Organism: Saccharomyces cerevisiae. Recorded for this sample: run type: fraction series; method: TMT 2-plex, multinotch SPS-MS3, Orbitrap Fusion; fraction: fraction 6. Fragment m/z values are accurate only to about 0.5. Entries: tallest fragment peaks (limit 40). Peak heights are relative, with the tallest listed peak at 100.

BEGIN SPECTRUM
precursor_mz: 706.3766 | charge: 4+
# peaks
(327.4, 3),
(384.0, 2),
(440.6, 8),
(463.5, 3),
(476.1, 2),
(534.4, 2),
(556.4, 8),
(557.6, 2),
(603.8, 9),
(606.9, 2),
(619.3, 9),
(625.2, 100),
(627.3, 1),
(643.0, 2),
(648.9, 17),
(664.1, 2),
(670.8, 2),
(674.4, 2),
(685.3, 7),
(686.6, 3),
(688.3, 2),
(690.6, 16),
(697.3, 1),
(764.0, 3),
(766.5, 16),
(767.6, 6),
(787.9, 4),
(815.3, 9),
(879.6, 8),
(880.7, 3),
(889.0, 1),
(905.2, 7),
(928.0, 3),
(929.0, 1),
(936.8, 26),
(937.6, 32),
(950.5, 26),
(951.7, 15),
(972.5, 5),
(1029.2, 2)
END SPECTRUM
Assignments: no assignments
Best hit: no confident match
Precursor neutral mass: 2821.477 Da